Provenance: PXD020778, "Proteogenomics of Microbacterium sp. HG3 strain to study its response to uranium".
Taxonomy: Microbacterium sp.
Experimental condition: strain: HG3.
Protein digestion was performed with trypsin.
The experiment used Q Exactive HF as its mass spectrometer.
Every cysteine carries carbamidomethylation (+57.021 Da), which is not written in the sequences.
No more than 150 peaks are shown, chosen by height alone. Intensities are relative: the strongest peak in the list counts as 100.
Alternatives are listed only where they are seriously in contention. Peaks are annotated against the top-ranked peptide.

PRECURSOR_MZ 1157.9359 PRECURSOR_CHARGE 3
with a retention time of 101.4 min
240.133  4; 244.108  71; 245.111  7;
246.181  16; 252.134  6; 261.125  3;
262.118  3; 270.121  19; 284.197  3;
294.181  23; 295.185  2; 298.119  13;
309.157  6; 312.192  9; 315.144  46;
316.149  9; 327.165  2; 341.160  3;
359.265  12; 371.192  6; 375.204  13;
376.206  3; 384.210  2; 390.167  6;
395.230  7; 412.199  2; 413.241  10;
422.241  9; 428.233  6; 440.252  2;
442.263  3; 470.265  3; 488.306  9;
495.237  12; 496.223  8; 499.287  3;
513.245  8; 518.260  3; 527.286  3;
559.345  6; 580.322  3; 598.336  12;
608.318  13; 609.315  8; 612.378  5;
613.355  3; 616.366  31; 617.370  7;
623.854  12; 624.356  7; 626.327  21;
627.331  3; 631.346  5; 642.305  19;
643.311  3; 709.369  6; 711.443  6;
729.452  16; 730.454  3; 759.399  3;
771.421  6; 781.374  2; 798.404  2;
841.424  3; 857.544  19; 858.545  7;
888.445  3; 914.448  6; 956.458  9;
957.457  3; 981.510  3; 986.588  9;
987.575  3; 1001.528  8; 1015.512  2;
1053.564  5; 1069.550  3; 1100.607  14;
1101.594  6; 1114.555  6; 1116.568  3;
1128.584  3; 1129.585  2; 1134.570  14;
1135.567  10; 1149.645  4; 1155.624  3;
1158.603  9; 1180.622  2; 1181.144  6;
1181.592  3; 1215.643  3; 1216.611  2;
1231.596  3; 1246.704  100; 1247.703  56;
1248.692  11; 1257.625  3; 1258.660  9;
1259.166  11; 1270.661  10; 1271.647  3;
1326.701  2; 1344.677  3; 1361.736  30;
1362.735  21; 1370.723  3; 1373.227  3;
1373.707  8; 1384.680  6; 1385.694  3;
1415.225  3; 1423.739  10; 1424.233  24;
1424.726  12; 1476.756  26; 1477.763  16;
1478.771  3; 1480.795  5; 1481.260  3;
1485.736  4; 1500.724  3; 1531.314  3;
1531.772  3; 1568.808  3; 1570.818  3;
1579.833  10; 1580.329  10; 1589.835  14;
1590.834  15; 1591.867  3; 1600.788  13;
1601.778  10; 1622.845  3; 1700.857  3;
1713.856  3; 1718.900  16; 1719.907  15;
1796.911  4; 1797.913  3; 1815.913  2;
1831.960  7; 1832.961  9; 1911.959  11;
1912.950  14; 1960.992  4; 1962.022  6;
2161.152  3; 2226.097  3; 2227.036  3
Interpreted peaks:
1246.704 y11
244.108 b2
1247.703 y11 13C
315.144 b3
616.366 y6
1361.736 y12
1476.756 y13
1424.233 y26^2 13C
294.181 internal PTI-18
626.327 b6
1362.735 y12 13C
857.544 y8
642.305 internal PTITND
1718.900 y15
1477.763 y13 13C
729.452 y7
246.181 y2
1590.834 y14 13C
1719.907 y15 13C
1589.835 y14
608.318 b6-18
623.854 y11^2
495.237 b5-18
1424.726 y26^2 13C2
359.265 y3
598.336 a6
1259.166 y23^2 13C
1423.739 y26^2
413.241 internal PTIT
986.588 y9
488.306 y4
316.149 b3 13C
1832.961 y16 13C
1258.660 y23^2
312.192 internal PTI
956.458 b9
513.245 b5
609.315 b6-18 13C
858.545 y8 13C
1831.960 y16
624.356 y11^2 13C
617.370 y6 13C
245.111 b2 13C
390.167 internal PYE
711.443 y7-18
709.369 b7-18
371.192 internal IGAE
559.345 y5
631.346 internal PYEKI
1149.645 y10
1960.992 y17
1700.857 y15-18
730.454 y7 13C
643.311 internal PTITND 13C
2226.097 b21
1570.818 y29-17^2
527.286 internal PTITN
1415.225 y26-17^2
627.331 b6 13C
1478.771 y13 13C2
957.457 b9 13C
518.260 internal PYEK
261.125 internal PY
841.424 b8
1373.227 y25^2
1622.845 b16-18
442.263 internal IAKE
1128.584 y20-17^2
295.185 internal PTI-18 13C
1180.622 y21^2
412.199 b4
327.165 internal GAPT
Rank 1: WGAPTITNDGVSIAKEIELDDPYEKIGAELVK
How sure: 99%
Competing matches: n/a
PTMs: none | Error: +1.1 ppm | Intensity explained: 68% | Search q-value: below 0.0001 | Order taken from the database: W1-G2, G10-V11, S12-K15, V31-K32